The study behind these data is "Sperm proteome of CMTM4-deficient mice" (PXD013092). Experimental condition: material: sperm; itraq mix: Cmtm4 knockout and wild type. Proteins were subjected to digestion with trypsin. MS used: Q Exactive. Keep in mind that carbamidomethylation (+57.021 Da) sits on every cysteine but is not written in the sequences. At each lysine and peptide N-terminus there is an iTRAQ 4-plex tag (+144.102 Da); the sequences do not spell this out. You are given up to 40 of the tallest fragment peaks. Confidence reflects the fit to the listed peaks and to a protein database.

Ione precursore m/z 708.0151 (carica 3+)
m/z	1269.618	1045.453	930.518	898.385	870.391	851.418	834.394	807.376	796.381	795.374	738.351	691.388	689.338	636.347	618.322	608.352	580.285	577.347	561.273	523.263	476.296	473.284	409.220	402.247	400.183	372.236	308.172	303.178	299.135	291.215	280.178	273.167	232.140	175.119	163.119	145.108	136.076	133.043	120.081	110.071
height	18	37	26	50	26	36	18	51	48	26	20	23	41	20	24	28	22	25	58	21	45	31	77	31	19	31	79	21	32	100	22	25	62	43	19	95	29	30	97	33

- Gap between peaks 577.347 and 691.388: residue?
  The gap amounts to 114.041; the matching residue is asparagine (N) at residue mass 114.043.

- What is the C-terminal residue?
  Residue: lysine (K).

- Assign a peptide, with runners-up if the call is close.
  NTYGTGCFLLCNTGQK
Confidence: 0.99
Other candidates: none

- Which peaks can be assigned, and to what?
  imm(F): 120.081
imm(C(cam)): 133.043
imm(Y): 136.076
cleaved tag: 145.108
y1: 291.215
y2-17: 402.247
y3: 476.296
b3: 523.263
y4: 577.347
b4: 580.285
y5: 691.388
b6: 738.351
y6-17: 834.394
y6: 851.418
a7: 870.391
b7: 898.385
b8: 1045.453

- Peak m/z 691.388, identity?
  The peak at m/z 691.388 is assigned to y5, which represents the last 5 residues (NTGQK), charge 1+.

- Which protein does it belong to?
  Glycerol kinase 2 (Gk2, Q9WU65), residues 277 to 292.